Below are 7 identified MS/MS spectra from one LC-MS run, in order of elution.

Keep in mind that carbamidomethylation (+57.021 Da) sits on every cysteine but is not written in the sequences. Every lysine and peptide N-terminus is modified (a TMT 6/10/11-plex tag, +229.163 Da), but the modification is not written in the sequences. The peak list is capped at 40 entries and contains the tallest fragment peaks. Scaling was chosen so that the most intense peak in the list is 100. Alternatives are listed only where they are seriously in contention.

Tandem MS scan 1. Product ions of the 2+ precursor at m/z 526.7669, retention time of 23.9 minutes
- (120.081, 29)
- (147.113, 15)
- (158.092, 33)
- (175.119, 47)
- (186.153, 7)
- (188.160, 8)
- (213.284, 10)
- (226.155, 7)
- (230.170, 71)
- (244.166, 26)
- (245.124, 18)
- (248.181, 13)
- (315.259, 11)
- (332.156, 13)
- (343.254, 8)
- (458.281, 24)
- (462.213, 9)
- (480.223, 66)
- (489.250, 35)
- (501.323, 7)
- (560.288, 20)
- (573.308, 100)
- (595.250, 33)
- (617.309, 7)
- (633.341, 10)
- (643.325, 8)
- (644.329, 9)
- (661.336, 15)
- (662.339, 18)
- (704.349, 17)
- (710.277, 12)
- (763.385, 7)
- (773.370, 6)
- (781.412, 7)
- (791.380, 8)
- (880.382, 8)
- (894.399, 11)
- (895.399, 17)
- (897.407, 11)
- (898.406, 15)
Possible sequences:
1) IDDMSSR, near certain, 99%
Modifications: only the fixed ones
Mass error: +2.0 ppm
Organism: Mus musculus
Observed mass: 1051.519 Da
Peaks accounted for:
- (120.081, 29) [?]
- (147.113, 15) [?]
- (158.092, 33) [y1-NH3]
- (175.119, 47) [y1]
- (186.153, 7) [?]
- (188.160, 8) [?]
- (213.284, 10) [?]
- (226.155, 7) [?]
- (230.170, 71) [whole tag]
- (244.166, 26) [?]
- (245.124, 18) [y2-NH3]
- (248.181, 13) [?]
- (315.259, 11) [a1]
- (332.156, 13) [y3-NH3]
- (343.254, 8) [b1]
- (458.281, 24) [b2]
- (462.213, 9) [y4-H2O]
- (480.223, 66) [y4]
- (489.250, 35) [?]
- (501.323, 7) [?]
- (560.288, 20) [?]
- (573.308, 100) [b3]
- (595.250, 33) [y5]
- (617.309, 7) [?]
- (633.341, 10) [?]
- (643.325, 8) [?]
- (644.329, 9) [?]
- (661.336, 15) [?]
- (662.339, 18) [?]
- (704.349, 17) [b4]
- (710.277, 12) [y6]
- (763.385, 7) [a5]
- (773.370, 6) [b5-H2O]
- (781.412, 7) [?]
- (791.380, 8) [b5]
- (880.382, 8) [?]
- (894.399, 11) [?]
- (895.399, 17) [?]
- (897.407, 11) [?]
- (898.406, 15) [?]

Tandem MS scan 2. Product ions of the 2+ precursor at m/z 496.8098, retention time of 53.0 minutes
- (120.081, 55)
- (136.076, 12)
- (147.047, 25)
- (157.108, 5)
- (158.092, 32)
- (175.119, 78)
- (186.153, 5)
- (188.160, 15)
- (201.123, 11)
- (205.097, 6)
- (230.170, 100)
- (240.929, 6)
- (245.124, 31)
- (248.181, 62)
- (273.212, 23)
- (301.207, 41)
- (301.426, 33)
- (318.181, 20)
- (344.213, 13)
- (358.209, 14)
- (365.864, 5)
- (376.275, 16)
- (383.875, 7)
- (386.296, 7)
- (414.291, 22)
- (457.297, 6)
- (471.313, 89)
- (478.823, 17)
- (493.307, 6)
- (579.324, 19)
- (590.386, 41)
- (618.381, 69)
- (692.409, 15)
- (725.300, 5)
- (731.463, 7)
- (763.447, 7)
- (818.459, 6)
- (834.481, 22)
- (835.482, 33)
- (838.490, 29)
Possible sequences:
1) AIGFLSR, near certain, 99%
Modifications: only the fixed ones
Mass error: +3.3 ppm
Organism: Mus musculus
Observed mass: 991.605 Da
Peaks accounted for:
- (120.081, 55) [imm F]
- (136.076, 12) [?]
- (147.047, 25) [?]
- (157.108, 5) [y1-H2O]
- (158.092, 32) [y1-NH3]
- (175.119, 78) [y1]
- (186.153, 5) [?]
- (188.160, 15) [?]
- (201.123, 11) [int LS]
- (205.097, 6) [int GF]
- (230.170, 100) [whole tag]
- (240.929, 6) [?]
- (245.124, 31) [y2-NH3]
- (248.181, 62) [?]
- (273.212, 23) [a1]
- (301.207, 41) [b1]
- (301.426, 33) [?]
- (318.181, 20) [int IGF]
- (344.213, 13) [?]
- (358.209, 14) [y3-NH3]
- (365.864, 5) [?]
- (376.275, 16) [?]
- (383.875, 7) [?]
- (386.296, 7) [a2]
- (414.291, 22) [b2]
- (457.297, 6) [?]
- (471.313, 89) [b3]
- (478.823, 17) [?]
- (493.307, 6) [?]
- (579.324, 19) [y5]
- (590.386, 41) [a4]
- (618.381, 69) [b4]
- (692.409, 15) [y6]
- (725.300, 5) [?]
- (731.463, 7) [b5]
- (763.447, 7) [?]
- (818.459, 6) [?]
- (834.481, 22) [?]
- (835.482, 33) [?]
- (838.490, 29) [?]

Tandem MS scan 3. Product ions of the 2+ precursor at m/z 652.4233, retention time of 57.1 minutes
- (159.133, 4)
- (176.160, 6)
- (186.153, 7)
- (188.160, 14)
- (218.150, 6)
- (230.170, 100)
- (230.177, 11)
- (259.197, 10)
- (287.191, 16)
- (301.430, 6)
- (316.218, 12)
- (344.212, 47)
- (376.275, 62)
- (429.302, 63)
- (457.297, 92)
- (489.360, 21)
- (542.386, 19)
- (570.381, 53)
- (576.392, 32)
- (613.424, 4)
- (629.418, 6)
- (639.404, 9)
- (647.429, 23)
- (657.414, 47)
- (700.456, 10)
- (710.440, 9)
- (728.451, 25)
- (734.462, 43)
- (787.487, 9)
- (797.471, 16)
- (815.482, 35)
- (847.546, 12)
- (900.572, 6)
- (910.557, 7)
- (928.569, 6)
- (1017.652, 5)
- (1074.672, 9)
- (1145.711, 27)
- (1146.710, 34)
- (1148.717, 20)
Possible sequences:
1) GGLISASIK, near certain, 99%
Modifications: only the fixed ones
Mass error: +3.3 ppm
Organism: Mus musculus
Observed mass: 1302.832 Da
Peaks accounted for:
- (159.133, 4) [?]
- (176.160, 6) [?]
- (186.153, 7) [?]
- (188.160, 14) [?]
- (218.150, 6) [?]
- (230.170, 100) [whole tag]
- (230.177, 11) [?]
- (259.197, 10) [a1]
- (287.191, 16) [b1]
- (301.430, 6) [?]
- (316.218, 12) [a2]
- (344.212, 47) [b2]
- (376.275, 62) [y1]
- (429.302, 63) [a3]
- (457.297, 92) [b3]
- (489.360, 21) [y2]
- (542.386, 19) [a4]
- (570.381, 53) [b4]
- (576.392, 32) [y3]
- (613.424, 4) [?]
- (629.418, 6) [y4-H2O]
- (639.404, 9) [b5-H2O]
- (647.429, 23) [y4]
- (657.414, 47) [b5]
- (700.456, 10) [a6]
- (710.440, 9) [b6-H2O]
- (728.451, 25) [b6]
- (734.462, 43) [y5]
- (787.487, 9) [a7]
- (797.471, 16) [b7-H2O]
- (815.482, 35) [b7]
- (847.546, 12) [y6]
- (900.572, 6) [a8]
- (910.557, 7) [b8-H2O]
- (928.569, 6) [b8]
- (1017.652, 5) [y8]
- (1074.672, 9) [?]
- (1145.711, 27) [?]
- (1146.710, 34) [?]
- (1148.717, 20) [?]

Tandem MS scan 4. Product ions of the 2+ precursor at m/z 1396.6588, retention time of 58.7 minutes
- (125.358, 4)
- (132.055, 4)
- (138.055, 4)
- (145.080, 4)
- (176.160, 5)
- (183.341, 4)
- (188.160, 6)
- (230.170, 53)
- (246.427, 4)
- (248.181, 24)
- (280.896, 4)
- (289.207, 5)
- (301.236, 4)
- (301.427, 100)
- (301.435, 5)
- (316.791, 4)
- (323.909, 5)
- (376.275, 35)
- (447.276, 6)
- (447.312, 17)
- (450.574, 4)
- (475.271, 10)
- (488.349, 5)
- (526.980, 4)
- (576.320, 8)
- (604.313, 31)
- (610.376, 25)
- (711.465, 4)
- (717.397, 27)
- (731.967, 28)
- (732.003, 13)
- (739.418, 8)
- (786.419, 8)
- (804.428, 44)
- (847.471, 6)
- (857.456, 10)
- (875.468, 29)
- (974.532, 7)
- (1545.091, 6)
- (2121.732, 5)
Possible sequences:
1) SGTELSAVGSVCSDADCQEYAK, very likely, 90%
Modifications: only the fixed ones
Mass error: -0.6 ppm
Organism: Mus musculus
Observed mass: 2791.303 Da
Peaks accounted for:
- (125.358, 4) [?]
- (132.055, 4) [?]
- (138.055, 4) [?]
- (145.080, 4) [?]
- (176.160, 5) [?]
- (183.341, 4) [?]
- (188.160, 6) [?]
- (230.170, 53) [whole tag]
- (246.427, 4) [?]
- (248.181, 24) [?]
- (280.896, 4) [?]
- (289.207, 5) [a1]
- (301.236, 4) [?]
- (301.427, 100) [?]
- (301.435, 5) [?]
- (316.791, 4) [?]
- (323.909, 5) [?]
- (376.275, 35) [y1]
- (447.276, 6) [a3]
- (447.312, 17) [y2]
- (450.574, 4) [?]
- (475.271, 10) [b3]
- (488.349, 5) [?]
- (526.980, 4) [?]
- (576.320, 8) [a4]
- (604.313, 31) [b4]
- (610.376, 25) [y3]
- (711.465, 4) [?]
- (717.397, 27) [b5]
- (731.967, 28) [?]
- (732.003, 13) [?]
- (739.418, 8) [y4]
- (786.419, 8) [b6-H2O]
- (804.428, 44) [b6]
- (847.471, 6) [a7]
- (857.456, 10) [b7-H2O]
- (875.468, 29) [b7]
- (974.532, 7) [b8]
- (1545.091, 6) [?]
- (2121.732, 5) [?]

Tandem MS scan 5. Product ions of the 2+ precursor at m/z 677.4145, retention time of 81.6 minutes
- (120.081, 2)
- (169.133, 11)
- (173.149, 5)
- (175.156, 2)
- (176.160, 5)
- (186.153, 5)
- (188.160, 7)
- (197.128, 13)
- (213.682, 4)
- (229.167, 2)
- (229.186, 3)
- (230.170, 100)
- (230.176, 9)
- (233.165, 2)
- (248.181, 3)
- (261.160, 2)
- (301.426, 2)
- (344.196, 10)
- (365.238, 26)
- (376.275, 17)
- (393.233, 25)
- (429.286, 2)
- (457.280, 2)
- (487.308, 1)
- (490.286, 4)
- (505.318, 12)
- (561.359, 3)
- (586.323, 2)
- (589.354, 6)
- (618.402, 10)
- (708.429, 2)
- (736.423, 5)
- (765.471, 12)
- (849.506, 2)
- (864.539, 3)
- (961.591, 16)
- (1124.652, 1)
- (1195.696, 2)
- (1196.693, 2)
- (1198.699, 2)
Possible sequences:
1) YPVFLEK, near certain, 99%
Modifications: only the fixed ones
Mass error: +2.6 ppm
Organism: Mus musculus
Observed mass: 1352.814 Da
Peaks accounted for:
- (120.081, 2) [imm F]
- (169.133, 11) [int PV-CO]
- (173.149, 5) [?]
- (175.156, 2) [?]
- (176.160, 5) [?]
- (186.153, 5) [?]
- (188.160, 7) [?]
- (197.128, 13) [int PV]
- (213.682, 4) [?]
- (229.167, 2) [?]
- (229.186, 3) [?]
- (230.170, 100) [whole tag]
- (230.176, 9) [?]
- (233.165, 2) [int FL-CO]
- (248.181, 3) [?]
- (261.160, 2) [int FL]
- (301.426, 2) [?]
- (344.196, 10) [int PVF]
- (365.238, 26) [a1]
- (376.275, 17) [y1]
- (393.233, 25) [b1]
- (429.286, 2) [?]
- (457.280, 2) [int PVFL]
- (487.308, 1) [y2-H2O]
- (490.286, 4) [b2]
- (505.318, 12) [y2]
- (561.359, 3) [a3]
- (586.323, 2) [int PVFLE]
- (589.354, 6) [b3]
- (618.402, 10) [y3]
- (708.429, 2) [a4]
- (736.423, 5) [b4]
- (765.471, 12) [y4]
- (849.506, 2) [b5]
- (864.539, 3) [y5]
- (961.591, 16) [y6]
- (1124.652, 1) [?]
- (1195.696, 2) [?]
- (1196.693, 2) [?]
- (1198.699, 2) [?]

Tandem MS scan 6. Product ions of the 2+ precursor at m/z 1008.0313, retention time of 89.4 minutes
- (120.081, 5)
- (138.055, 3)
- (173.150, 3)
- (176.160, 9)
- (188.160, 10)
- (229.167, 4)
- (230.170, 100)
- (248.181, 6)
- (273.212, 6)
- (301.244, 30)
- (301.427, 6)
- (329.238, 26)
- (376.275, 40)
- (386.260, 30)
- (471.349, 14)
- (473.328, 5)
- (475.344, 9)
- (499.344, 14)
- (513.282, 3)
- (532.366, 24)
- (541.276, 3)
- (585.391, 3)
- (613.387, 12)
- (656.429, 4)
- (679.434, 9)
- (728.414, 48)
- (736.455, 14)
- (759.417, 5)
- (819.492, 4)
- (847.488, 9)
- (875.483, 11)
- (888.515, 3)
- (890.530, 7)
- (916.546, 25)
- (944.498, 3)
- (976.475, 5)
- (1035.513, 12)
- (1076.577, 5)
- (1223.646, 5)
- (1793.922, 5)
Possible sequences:
1) VGINDFCPM[+15.9949]GFGVK, near certain, 99%
Modifications: oxidation on M9
Mass error: +2.9 ppm
Organism: Mus musculus
Observed mass: 2014.048 Da
Peaks accounted for:
- (120.081, 5) [imm F]
- (138.055, 3) [?]
- (173.150, 3) [?]
- (176.160, 9) [?]
- (188.160, 10) [?]
- (229.167, 4) [?]
- (230.170, 100) [whole tag]
- (248.181, 6) [?]
- (273.212, 6) [?]
- (301.244, 30) [a1]
- (301.427, 6) [?]
- (329.238, 26) [b1]
- (376.275, 40) [y1]
- (386.260, 30) [b2]
- (471.349, 14) [a3]
- (473.328, 5) [?]
- (475.344, 9) [y2]
- (499.344, 14) [b3]
- (513.282, 3) [?]
- (532.366, 24) [y3]
- (541.276, 3) [?]
- (585.391, 3) [a4]
- (613.387, 12) [b4]
- (656.429, 4) [?]
- (679.434, 9) [y4]
- (728.414, 48) [b5]
- (736.455, 14) [y5]
- (759.417, 5) [?]
- (819.492, 4) [y6-CH4SO]
- (847.488, 9) [a6]
- (875.483, 11) [b6]
- (888.515, 3) [?]
- (890.530, 7) [?]
- (916.546, 25) [y7-CH4SO]
- (944.498, 3) [?]
- (976.475, 5) [?]
- (1035.513, 12) [b7]
- (1076.577, 5) [y8-CH4SO]
- (1223.646, 5) [y9-CH4SO]
- (1793.922, 5) [?]

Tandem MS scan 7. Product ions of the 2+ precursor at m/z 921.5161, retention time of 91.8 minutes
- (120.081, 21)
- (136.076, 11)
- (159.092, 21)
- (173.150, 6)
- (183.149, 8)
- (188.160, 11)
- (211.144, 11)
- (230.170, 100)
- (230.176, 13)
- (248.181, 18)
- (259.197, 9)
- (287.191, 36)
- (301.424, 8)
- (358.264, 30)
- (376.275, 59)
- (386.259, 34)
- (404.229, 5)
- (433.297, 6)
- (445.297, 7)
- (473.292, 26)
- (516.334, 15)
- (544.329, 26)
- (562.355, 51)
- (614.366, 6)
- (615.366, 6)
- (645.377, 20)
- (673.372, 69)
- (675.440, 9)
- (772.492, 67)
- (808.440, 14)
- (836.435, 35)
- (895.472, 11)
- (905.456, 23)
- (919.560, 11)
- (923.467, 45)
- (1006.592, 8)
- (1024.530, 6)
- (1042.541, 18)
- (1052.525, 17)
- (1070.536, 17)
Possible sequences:
1) GVSAEYSFPLWK, near certain, 99%
Modifications: only the fixed ones
Mass error: +2.6 ppm
Organism: Mus musculus
Observed mass: 1841.018 Da
Peaks accounted for:
- (120.081, 21) [imm F]
- (136.076, 11) [imm Y]
- (159.092, 21) [imm W]
- (173.150, 6) [?]
- (183.149, 8) [int PL-CO]
- (188.160, 11) [?]
- (211.144, 11) [int PL]
- (230.170, 100) [whole tag]
- (230.176, 13) [?]
- (248.181, 18) [?]
- (259.197, 9) [a1]
- (287.191, 36) [b1]
- (301.424, 8) [?]
- (358.264, 30) [a2]
- (376.275, 59) [y1]
- (386.259, 34) [b2]
- (404.229, 5) [?]
- (433.297, 6) [?]
- (445.297, 7) [a3]
- (473.292, 26) [b3]
- (516.334, 15) [a4]
- (544.329, 26) [b4]
- (562.355, 51) [y2]
- (614.366, 6) [?]
- (615.366, 6) [?]
- (645.377, 20) [a5]
- (673.372, 69) [b5]
- (675.440, 9) [y3]
- (772.492, 67) [y4]
- (808.440, 14) [a6]
- (836.435, 35) [b6]
- (895.472, 11) [a7]
- (905.456, 23) [b7-H2O]
- (919.560, 11) [y5]
- (923.467, 45) [b7]
- (1006.592, 8) [y6]
- (1024.530, 6) [?]
- (1042.541, 18) [a8]
- (1052.525, 17) [b8-H2O]
- (1070.536, 17) [b8]

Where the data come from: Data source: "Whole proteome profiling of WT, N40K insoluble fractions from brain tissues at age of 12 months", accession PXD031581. This sample is of Mus musculus origin. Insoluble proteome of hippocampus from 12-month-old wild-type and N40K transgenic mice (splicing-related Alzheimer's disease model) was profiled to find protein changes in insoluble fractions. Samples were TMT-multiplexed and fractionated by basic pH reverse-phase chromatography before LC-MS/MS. The sample: run type: fraction series; material: hippocampus; time: 12 months of age; extract: RIPA-insoluble fraction (8 M urea, 2% SDS); tmt mix: wild type and N40K transgenic; fraction: 28. Proteins were digested with trypsin. Instrument and fragmentation method: Q Exactive HF, HCD.